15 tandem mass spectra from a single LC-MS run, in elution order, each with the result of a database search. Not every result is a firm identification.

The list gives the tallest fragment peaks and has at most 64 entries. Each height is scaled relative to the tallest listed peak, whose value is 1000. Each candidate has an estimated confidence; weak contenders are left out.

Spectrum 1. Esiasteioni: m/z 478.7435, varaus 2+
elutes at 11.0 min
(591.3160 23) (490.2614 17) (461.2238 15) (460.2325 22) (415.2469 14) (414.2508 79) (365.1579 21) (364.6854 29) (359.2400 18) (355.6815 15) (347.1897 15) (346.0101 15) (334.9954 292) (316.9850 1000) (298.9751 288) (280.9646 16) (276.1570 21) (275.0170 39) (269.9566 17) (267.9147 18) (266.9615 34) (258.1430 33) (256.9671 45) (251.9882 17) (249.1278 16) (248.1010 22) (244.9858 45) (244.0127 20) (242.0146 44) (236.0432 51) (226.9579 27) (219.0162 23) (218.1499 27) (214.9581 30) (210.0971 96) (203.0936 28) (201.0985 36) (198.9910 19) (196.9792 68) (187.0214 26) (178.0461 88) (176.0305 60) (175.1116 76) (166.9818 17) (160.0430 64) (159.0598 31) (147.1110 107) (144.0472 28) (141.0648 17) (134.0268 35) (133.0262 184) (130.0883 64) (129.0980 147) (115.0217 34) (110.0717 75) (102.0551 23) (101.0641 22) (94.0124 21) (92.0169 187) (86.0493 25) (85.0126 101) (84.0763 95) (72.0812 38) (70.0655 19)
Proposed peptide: VEHTSQGAK
Estimated confidence: 90%
Error: +0.1 ppm
Neutral mass: 955.472 Da
Order not shown by the fragments: V1-E2, S5-G7
Fragment ions:
m/z 147.1110: y1
m/z 218.1499: y2
m/z 490.2614: y5
m/z 591.3160: y6
m/z 364.6854: y7++
m/z 130.0883: y1-NH3
m/z 258.1430: y3-NH3
m/z 355.6815: y7-H2O++
m/z 72.0812: immonium V
m/z 102.0551: immonium E
m/z 110.0717: immonium H

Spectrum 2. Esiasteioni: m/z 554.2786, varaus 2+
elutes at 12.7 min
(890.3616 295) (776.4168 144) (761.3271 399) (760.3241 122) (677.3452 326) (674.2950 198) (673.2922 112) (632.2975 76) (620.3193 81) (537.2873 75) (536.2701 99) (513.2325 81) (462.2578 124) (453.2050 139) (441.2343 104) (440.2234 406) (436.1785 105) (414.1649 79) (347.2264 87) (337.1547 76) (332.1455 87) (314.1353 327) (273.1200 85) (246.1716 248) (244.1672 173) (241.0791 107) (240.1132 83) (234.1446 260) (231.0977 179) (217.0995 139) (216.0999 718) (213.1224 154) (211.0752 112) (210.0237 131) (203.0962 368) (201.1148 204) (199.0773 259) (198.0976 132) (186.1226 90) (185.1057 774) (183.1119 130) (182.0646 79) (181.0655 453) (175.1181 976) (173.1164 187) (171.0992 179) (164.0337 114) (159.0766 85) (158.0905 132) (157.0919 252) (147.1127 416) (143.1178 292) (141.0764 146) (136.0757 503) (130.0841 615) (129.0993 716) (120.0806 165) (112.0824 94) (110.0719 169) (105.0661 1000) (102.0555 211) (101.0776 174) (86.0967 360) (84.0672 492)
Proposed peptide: TTEVGSASEVK
Estimated confidence: 90%
Error: -2.6 ppm
Protein match: Band 4.1-like protein 2 (Epb41l2, O70318)
Neutral mass: 1106.543 Da
Order not shown by the fragments: T1-E3, S6-A7, S8-V10
Fragment ions:
m/z 147.1127: y1
m/z 462.2578: y4
m/z 620.3193: y6
m/z 677.3452: y7
m/z 776.4168: y8
m/z 332.1455: b3
m/z 130.0841: y1-NH3
m/z 314.1353: b3-H2O
m/z 102.0555: immonium E

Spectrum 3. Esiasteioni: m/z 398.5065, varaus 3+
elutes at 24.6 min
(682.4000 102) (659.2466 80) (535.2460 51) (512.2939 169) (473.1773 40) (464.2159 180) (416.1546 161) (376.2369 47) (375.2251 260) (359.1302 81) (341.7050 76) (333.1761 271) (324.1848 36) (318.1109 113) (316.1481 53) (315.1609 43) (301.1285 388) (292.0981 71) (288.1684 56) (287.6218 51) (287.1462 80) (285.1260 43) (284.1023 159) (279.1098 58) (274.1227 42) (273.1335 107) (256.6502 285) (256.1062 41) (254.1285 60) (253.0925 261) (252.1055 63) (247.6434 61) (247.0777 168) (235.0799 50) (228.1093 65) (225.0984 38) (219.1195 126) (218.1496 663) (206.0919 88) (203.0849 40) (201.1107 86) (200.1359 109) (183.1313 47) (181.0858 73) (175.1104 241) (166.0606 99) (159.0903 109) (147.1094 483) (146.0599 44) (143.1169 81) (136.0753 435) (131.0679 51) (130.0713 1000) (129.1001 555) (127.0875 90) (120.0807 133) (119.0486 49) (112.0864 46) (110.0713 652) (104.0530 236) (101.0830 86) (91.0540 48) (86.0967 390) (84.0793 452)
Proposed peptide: YHDWGAMDAK
Estimated confidence: 99%
Error: +0.4 ppm
Protein match: Gamma-crystallin A (Cryga, P04345)
Neutral mass: 1192.498 Da
Order not shown by the fragments: Y1-H2, W4-A6, A9-K10
Fragment ions:
m/z 218.1496: y2
m/z 333.1761: y3
m/z 464.2159: y4
m/z 301.1285: b2
m/z 416.1546: b3
m/z 129.1001: y1-H2O
m/z 316.1481: y3-NH3
m/z 273.1335: a2
m/z 318.1109: int AMD
m/z 84.0793: immonium K-NH3
m/z 104.0530: immonium M
m/z 110.0713: immonium H
m/z 136.0753: immonium Y
m/z 159.0903: immonium W

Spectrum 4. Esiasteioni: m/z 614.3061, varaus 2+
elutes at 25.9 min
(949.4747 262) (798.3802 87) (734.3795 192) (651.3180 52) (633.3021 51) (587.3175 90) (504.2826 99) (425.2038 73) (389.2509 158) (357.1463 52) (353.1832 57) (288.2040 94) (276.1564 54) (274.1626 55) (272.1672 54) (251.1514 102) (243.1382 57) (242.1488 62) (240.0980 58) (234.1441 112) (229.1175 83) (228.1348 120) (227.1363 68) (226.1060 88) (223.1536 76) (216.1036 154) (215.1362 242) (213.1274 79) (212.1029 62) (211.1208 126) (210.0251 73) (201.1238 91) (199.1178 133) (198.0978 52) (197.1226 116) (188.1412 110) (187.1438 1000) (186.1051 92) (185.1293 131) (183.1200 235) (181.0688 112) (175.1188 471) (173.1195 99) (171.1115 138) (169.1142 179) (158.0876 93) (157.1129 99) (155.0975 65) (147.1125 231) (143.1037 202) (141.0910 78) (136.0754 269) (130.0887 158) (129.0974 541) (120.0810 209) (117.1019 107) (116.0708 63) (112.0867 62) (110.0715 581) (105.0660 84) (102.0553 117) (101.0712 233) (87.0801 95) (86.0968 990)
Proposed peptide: TLSQFM[Oxidation]DTLR
Estimated confidence: 99%
Error: +0.9 ppm
Protein match: Retinal-specific phospholipid-transporting ATPase ABCA4 (Abca4, O35600)
Neutral mass: 1226.598 Da
Order not shown by the fragments: T1-L2, S3-Q4
Fragment ions:
m/z 175.1188: y1
m/z 288.2040: y2
m/z 389.2509: y3
m/z 504.2826: y4
m/z 651.3180: y5
m/z 798.3802: y6
m/z 215.1362: b2
m/z 587.3175: y5-CH4SO
m/z 633.3021: y5-H2O
m/z 734.3795: y6-CH4SO
m/z 949.4747: y8-CH4SO
m/z 187.1438: a2
m/z 86.0968: immonium L/I
m/z 101.0712: immonium Q
m/z 112.0867: immonium R-NH3
m/z 120.0810: immonium F

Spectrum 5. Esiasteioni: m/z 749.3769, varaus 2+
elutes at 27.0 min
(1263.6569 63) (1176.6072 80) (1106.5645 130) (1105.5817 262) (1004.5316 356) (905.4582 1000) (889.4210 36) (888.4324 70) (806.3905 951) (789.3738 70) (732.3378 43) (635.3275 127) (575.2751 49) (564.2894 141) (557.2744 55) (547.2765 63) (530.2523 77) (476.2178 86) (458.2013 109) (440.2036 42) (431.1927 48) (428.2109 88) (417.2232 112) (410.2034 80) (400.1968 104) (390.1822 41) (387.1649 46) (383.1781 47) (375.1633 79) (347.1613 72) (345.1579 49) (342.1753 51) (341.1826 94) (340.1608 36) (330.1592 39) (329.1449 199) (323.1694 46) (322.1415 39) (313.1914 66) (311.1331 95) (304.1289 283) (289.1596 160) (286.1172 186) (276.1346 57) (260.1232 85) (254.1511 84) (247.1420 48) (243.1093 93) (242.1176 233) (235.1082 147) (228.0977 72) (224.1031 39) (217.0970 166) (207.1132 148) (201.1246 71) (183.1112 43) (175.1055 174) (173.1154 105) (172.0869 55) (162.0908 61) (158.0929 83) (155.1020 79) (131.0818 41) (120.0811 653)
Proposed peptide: FSSATVVGNAFQGGR
Estimated confidence: 99%
Error: +1.4 ppm
Protein match: Grifin (Grifin, Q9D1U0)
Neutral mass: 1496.739 Da
Order not shown by the fragments: F1-S2, G8-N9, G13-R15
Fragment ions:
m/z 289.1596: y3
m/z 417.2232: y4
m/z 564.2894: y5
m/z 635.3275: y6
m/z 806.3905: y8
m/z 905.4582: y9
m/z 1004.5316: y10
m/z 1105.5817: y11
m/z 1176.6072: y12
m/z 1263.6569: y13
m/z 235.1082: b2
m/z 322.1415: b3
m/z 158.0929: y1-NH3
m/z 400.1968: y4-NH3
m/z 732.3378: y7-NH3
m/z 789.3738: y8-NH3
m/z 888.4324: y9-NH3
m/z 217.0970: b2-H2O
m/z 304.1289: b3-H2O
m/z 375.1633: b4-H2O
m/z 476.2178: b5-H2O
m/z 575.2751: b6-H2O
m/z 207.1132: a2
m/z 183.1112: int TV-H2O
m/z 201.1246: int TV
m/z 243.1093: int GNA
m/z 260.1232: int SAT
m/z 276.1346: int FQ
m/z 342.1753: int VGNA
m/z 120.0811: immonium F

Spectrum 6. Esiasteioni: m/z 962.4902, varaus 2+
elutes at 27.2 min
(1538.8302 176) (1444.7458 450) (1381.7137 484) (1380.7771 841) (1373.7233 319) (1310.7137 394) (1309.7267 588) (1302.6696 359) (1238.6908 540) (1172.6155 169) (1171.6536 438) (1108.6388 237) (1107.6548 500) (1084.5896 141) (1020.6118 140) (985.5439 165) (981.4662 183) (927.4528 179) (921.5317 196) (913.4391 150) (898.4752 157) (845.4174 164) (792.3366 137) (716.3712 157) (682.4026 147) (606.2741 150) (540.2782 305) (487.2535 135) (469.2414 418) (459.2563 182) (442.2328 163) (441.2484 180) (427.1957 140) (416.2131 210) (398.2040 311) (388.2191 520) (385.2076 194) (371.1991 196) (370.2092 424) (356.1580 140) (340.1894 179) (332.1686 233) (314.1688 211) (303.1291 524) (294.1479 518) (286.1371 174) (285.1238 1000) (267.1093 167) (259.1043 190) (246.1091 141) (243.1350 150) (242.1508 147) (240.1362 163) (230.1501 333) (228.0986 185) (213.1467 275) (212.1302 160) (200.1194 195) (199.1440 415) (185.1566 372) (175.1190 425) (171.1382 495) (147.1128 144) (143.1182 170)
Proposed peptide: SGTGIAAM[Oxidation]SVMRPELIM[Oxidation]K
Estimated confidence: 70%
Other contenders: SGTGIAAMSVM[Oxidation]RPELIM[Oxidation]K (20%)
Localization is not certain.
Protein match: V-type proton ATPase 16 kDa proteolipid subunit c (Atp6v0c, P63082)
Neutral mass: 1922.966 Da
Fragment ions (best match):
m/z 147.1128: y1
m/z 294.1479: y2
m/z 246.1091: b3
m/z 303.1291: b4
m/z 416.2131: b5
m/z 487.2535: b6
m/z 230.1501: y2-CH4SO
m/z 1373.7233: y12-CH4SO
m/z 228.0986: b3-H2O
m/z 285.1238: b4-H2O
m/z 398.2040: b5-H2O
m/z 469.2414: b6-H2O
m/z 540.2782: b7-H2O
m/z 388.2191: a5
m/z 459.2563: a6
m/z 242.1508: int GIA
m/z 340.1894: int PEL

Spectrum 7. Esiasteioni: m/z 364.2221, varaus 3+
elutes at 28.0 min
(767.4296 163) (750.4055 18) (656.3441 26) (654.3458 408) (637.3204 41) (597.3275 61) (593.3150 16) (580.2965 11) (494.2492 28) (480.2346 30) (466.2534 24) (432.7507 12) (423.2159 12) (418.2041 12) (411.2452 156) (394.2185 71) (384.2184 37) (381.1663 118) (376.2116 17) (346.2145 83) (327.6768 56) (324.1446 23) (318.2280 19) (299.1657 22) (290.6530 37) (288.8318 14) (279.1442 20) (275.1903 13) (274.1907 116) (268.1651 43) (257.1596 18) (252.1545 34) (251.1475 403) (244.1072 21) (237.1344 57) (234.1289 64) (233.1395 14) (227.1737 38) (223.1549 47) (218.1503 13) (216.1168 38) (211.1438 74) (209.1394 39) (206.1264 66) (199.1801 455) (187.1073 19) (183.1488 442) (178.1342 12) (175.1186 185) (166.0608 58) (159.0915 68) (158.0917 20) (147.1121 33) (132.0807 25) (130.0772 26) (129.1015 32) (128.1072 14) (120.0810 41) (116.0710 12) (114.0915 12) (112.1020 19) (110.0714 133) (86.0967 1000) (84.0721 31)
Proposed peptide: LIPLGWHVR
Estimated confidence: 99%
Error: -0.2 ppm
Protein match: Retinoschisin (Rs1, Q9Z1L4)
Neutral mass: 1089.644 Da
Order not shown by the fragments: H7-V8
Fragment ions:
m/z 175.1186: y1
m/z 411.2452: y3
m/z 206.1264: y3++
m/z 597.3275: y4
m/z 299.1657: y4++
m/z 654.3458: y5
m/z 327.6768: y5++
m/z 767.4296: y6
m/z 384.2184: y6++
m/z 288.8318: y7+++
m/z 227.1737: b2
m/z 158.0917: y1-NH3
m/z 257.1596: y2-NH3
m/z 394.2185: y3-NH3
m/z 580.2965: y4-NH3
m/z 290.6530: y4-NH3++
m/z 637.3204: y5-NH3
m/z 750.4055: y6-NH3
m/z 199.1801: a2
m/z 183.1488: int IP-CO
m/z 209.1394: int HV-CO
m/z 211.1438: int IP
m/z 237.1344: int HV
m/z 244.1072: int GW
m/z 268.1651: int PLG
m/z 324.1446: int WH
m/z 381.1663: int GWH
m/z 423.2159: int WHV
m/z 480.2346: int GWHV
m/z 494.2492: int LGWH
m/z 86.0967: immonium L/I
m/z 110.0714: immonium H
m/z 159.0915: immonium W

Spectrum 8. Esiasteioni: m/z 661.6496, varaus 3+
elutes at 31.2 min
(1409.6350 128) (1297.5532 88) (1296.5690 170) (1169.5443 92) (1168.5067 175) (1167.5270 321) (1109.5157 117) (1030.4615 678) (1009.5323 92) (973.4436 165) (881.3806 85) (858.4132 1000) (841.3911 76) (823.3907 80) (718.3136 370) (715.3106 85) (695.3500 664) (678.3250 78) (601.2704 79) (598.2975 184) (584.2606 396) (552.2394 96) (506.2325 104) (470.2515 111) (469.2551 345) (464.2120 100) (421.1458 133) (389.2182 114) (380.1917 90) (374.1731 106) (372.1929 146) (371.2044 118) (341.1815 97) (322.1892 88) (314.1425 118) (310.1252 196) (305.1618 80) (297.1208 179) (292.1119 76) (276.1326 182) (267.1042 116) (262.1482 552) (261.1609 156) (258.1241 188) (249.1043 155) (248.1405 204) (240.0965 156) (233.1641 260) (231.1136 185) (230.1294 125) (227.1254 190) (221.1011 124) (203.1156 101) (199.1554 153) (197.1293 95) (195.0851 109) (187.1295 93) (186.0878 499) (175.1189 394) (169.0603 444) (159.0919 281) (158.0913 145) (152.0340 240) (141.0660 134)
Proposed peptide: GQQFILEHGDYPEFFR
Estimated confidence: 99%
Error: -2.7 ppm
Protein match: Gamma-crystallin N (Crygn, Q8VHL5)
Neutral mass: 1981.927 Da
Order not shown by the fragments: G1-Q2, F4-I5
Fragment ions:
m/z 175.1189: y1
m/z 322.1892: y2
m/z 469.2551: y3
m/z 598.2975: y4
m/z 695.3500: y5
m/z 858.4132: y6
m/z 973.4436: y7
m/z 1030.4615: y8
m/z 1167.5270: y9
m/z 584.2606: y9++
m/z 1296.5690: y10
m/z 1409.6350: y11
m/z 186.0878: b2
m/z 314.1425: b3
m/z 305.1618: y2-NH3
m/z 678.3250: y5-NH3
m/z 841.3911: y6-NH3
m/z 169.0603: b2-NH3
m/z 297.1208: b3-NH3
m/z 158.0913: a2
m/z 233.1641: int FI-CO
m/z 248.1405: int QF-CO
m/z 261.1609: int FI
m/z 276.1326: int QF
m/z 374.1731: int PEF
m/z 380.1917: int LEH
m/z 389.2182: int QFI

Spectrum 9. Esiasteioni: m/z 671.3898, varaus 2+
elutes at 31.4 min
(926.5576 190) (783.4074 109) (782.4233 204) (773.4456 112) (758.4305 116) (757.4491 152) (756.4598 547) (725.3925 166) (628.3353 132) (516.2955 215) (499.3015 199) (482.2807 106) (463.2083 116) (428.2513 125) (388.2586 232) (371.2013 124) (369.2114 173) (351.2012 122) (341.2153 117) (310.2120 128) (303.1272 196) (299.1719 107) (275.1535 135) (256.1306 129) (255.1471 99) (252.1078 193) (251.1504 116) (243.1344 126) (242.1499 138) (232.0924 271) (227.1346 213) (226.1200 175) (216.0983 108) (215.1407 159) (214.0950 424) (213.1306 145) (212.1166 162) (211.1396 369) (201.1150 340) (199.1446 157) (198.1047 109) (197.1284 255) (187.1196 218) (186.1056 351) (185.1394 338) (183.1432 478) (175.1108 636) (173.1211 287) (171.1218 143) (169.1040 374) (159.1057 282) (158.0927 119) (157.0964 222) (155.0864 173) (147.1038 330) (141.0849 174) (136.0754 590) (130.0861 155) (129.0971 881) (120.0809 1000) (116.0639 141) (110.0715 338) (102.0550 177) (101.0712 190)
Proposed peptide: SSGALGLPASLLGAK
Estimated confidence: 90%
Error: -1.0 ppm
Protein match: Zinc finger protein castor homolog 1 (Casz1, Q9CWL2)
Neutral mass: 1340.765 Da
Order not shown by the fragments: S1-G3, G6-L7, P8-L11, L12-K15
Fragment ions:
m/z 388.2586: y4
m/z 756.4598: y8
m/z 926.5576: y10
m/z 232.0924: b3
m/z 303.1272: b4
m/z 130.0861: y1-NH3

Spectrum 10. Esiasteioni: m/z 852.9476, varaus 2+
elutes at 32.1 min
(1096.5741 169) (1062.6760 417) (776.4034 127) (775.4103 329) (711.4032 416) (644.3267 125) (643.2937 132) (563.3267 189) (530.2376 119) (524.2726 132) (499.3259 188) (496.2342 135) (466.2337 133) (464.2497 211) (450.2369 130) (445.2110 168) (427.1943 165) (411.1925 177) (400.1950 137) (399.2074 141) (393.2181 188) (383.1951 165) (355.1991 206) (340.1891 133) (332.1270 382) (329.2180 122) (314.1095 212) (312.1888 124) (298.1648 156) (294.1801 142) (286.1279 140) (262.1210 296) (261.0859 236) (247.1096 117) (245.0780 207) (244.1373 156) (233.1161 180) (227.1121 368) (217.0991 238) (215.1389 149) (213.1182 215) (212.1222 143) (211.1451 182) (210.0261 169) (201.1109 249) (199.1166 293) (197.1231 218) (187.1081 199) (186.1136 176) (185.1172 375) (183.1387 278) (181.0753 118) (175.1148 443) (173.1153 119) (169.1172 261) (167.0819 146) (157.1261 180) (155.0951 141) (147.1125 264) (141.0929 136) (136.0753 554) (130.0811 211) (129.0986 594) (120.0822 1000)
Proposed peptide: EMALLATSLPDGIM[Oxidation]VK
Estimated confidence: 90%
Error: -1.8 ppm
Protein match: (E3-independent) E2 ubiquitin-conjugating enzyme UBE2O (Ube2o, Q6ZPJ3)
Neutral mass: 1703.881 Da
Order not shown by the fragments: E1-M2, L5-L9, P10-D11, G12-I13, M14-V15
Fragment ions:
m/z 147.1125: y1
m/z 393.2181: y3
m/z 563.3267: y5
m/z 775.4103: y7
m/z 261.0859: b2
m/z 332.1270: b3
m/z 445.2110: b4
m/z 329.2180: y3-CH4SO
m/z 499.3259: y5-CH4SO
m/z 711.4032: y7-CH4SO
m/z 427.1943: b4-H2O

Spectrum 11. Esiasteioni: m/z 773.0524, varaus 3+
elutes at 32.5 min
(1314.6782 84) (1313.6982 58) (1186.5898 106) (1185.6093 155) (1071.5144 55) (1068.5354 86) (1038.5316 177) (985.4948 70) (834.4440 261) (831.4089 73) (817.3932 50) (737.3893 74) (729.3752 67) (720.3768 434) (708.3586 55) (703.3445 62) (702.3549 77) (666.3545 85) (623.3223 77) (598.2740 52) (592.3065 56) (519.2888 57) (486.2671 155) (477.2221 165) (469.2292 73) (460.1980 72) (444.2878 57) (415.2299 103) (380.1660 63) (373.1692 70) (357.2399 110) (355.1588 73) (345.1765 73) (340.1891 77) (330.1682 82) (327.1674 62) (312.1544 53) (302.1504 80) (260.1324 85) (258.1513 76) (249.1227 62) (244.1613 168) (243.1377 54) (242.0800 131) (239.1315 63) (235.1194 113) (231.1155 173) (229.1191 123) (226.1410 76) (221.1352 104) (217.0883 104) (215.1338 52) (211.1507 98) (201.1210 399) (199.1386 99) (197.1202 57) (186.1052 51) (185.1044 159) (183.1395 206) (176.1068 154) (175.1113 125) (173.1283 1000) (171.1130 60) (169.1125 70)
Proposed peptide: FTASPLEEEKFGFPAFSGISR
Estimated confidence: 90%
Error: -3.1 ppm
Protein match: Biliverdin reductase A (Blvra, Q9CY64)
Neutral mass: 2316.135 Da
Order not shown by the fragments: F1-T2, A3-E9, G12-F13, S17-R21
Fragment ions:
m/z 519.2888: y5
m/z 666.3545: y6
m/z 737.3893: y7
m/z 834.4440: y8
m/z 1038.5316: y10
m/z 1185.6093: y11
m/z 1313.6982: y12
m/z 249.1227: b2
m/z 415.2299: y4-NH3
m/z 231.1155: b2-H2O
m/z 302.1504: b3-H2O
m/z 817.3932: b15-H2O++
m/z 345.1765: int SGIS
m/z 469.2292: int PLEE
m/z 598.2740: int PLEEE

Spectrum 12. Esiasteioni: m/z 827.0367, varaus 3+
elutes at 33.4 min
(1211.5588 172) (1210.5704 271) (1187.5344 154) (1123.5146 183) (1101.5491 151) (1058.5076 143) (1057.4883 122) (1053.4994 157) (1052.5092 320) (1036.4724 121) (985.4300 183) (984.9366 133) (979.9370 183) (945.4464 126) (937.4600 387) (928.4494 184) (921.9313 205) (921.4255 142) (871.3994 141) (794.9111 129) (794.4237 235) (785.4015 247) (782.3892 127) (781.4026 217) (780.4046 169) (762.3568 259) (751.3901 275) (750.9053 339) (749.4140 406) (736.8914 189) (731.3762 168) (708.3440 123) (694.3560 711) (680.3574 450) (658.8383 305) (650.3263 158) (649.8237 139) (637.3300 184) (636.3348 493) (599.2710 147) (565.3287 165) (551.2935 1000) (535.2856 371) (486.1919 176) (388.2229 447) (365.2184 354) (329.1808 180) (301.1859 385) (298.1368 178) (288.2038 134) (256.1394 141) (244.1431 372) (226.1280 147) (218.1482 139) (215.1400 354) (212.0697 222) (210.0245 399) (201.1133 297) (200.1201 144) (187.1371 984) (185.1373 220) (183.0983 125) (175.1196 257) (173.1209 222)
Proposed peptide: TINPWSDSSM[Oxidation]SAEEFTDTVFAK
Estimated confidence: 90%
Error: -0.6 ppm
Protein match: Guanylyl cyclase-activating protein 1 (Guca1a, P43081)
Neutral mass: 2478.088 Da
Order not shown by the fragments: T1-I2, P4-F15, T18-V19, A21-K22
Fragment ions:
m/z 218.1482: y2
m/z 365.2184: y3
m/z 565.3287: y5
m/z 680.3574: y6
m/z 781.4026: y7
m/z 215.1400: b2
m/z 329.1808: b3
m/z 301.1859: a3

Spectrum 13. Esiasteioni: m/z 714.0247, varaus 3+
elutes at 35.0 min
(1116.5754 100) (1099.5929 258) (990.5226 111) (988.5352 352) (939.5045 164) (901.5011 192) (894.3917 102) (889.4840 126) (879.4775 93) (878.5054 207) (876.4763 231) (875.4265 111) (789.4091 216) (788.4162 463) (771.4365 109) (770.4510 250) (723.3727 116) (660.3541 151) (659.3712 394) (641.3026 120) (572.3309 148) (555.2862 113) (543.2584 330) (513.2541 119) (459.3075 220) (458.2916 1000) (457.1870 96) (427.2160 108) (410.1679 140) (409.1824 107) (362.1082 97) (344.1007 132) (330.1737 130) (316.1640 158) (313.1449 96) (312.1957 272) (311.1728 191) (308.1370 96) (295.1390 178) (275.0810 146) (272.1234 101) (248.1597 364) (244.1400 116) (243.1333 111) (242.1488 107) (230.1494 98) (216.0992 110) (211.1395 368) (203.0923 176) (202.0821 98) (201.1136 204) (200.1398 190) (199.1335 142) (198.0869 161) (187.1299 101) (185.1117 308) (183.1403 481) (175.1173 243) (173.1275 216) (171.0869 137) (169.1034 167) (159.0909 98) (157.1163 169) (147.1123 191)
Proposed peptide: TTSFC[Carbamidomethyl]NSLIQSLESNPLTK
Estimated confidence: 99%
Error: +0.2 ppm
Protein match: Retinal-specific phospholipid-transporting ATPase ABCA4 (Abca4, O35600)
Neutral mass: 2139.052 Da
Order not shown by the fragments: T1-I9, P16-L17
Fragment ions:
m/z 147.1123: y1
m/z 248.1597: y2
m/z 458.2916: y4
m/z 572.3309: y5
m/z 659.3712: y6
m/z 788.4162: y7
m/z 901.5011: y8
m/z 988.5352: y9
m/z 1116.5754: y10
m/z 230.1494: y2-H2O
m/z 272.1234: b3-H2O

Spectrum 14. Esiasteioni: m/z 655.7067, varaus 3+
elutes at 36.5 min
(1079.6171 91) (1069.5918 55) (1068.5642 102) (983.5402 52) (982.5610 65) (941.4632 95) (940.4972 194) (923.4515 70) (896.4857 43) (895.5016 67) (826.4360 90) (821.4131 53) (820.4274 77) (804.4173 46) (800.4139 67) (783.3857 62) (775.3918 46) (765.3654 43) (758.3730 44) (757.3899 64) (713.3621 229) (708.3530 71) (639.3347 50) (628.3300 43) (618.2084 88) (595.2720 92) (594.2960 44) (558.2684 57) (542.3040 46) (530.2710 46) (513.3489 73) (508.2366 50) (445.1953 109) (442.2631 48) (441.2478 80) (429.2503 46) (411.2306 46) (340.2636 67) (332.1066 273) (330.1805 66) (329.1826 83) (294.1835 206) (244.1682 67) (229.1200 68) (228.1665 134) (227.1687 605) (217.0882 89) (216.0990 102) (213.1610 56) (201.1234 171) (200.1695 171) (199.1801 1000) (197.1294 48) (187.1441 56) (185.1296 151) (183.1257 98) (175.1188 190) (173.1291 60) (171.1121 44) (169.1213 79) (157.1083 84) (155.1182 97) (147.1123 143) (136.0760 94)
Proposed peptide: ILLISEDLKNIGNTFFK
Estimated confidence: 99%
Error: +0.0 ppm
Protein match: Peptidyl-prolyl cis-trans isomerase D (Ppid, Q9CR16)
Neutral mass: 1964.098 Da
Order not shown by the fragments: I4-L8, G12-N13
Fragment ions:
m/z 147.1123: y1
m/z 294.1835: y2
m/z 441.2478: y3
m/z 542.3040: y4
m/z 713.3621: y6
m/z 826.4360: y7
m/z 940.4972: y8
m/z 1068.5642: y9
m/z 340.2636: b3
m/z 923.4515: y8-NH3
m/z 804.4173: y14-H2O++
m/z 199.1801: a2
m/z 332.1066: int SED
m/z 445.1953: int ISED

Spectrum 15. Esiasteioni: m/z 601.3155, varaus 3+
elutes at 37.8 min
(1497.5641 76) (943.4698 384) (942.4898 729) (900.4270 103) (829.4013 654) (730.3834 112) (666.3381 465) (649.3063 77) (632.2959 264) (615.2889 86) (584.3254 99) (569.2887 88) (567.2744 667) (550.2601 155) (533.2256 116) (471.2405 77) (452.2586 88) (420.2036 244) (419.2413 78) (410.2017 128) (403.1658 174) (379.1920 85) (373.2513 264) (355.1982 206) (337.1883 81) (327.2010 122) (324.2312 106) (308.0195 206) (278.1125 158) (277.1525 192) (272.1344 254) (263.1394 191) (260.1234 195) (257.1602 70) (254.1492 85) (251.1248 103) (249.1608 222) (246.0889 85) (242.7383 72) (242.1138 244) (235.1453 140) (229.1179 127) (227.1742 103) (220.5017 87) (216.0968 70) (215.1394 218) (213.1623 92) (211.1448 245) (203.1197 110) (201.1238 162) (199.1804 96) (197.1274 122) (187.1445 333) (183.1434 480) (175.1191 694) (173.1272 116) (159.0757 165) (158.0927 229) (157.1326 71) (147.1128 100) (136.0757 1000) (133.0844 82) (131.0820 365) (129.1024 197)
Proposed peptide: SATIYNPIIYVFMNR
Estimated confidence: 99%
Error: +0.8 ppm
Protein match: Medium-wave-sensitive opsin 1 (Opn1mw, O35599)
Neutral mass: 1800.925 Da
Order not shown by the fragments: S1-A2, I4-I8, M13-N14
Fragment ions:
m/z 175.1191: y1
m/z 420.2036: y3
m/z 567.2744: y4
m/z 666.3381: y5
m/z 829.4013: y6
m/z 942.4898: y7
m/z 159.0757: b2
m/z 260.1234: b3
m/z 158.0927: y1-NH3
m/z 272.1344: y2-NH3
m/z 649.3063: y5-NH3
m/z 242.1138: b3-H2O
m/z 355.1982: b4-H2O
m/z 632.2959: b6-H2O
m/z 131.0820: a2
m/z 187.1445: int TI-CO
m/z 197.1274: int TI-H2O
m/z 199.1804: int II-CO
m/z 211.1448: int PI
m/z 215.1394: int TI
m/z 227.1742: int II
m/z 235.1453: int YV-CO
m/z 246.0889: int MN
m/z 249.1608: int IY-CO
m/z 263.1394: int YV
m/z 277.1525: int IY
m/z 278.1125: int YN
m/z 136.0757: immonium Y

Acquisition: This sample is of Mus musculus origin. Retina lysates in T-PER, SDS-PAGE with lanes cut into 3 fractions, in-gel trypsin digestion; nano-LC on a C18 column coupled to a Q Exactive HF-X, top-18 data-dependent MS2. Sample conditions: strain: C57BL/6J; material: retina; extract: global proteome (no glycan enrichment). The peptides result from digestion with trypsin.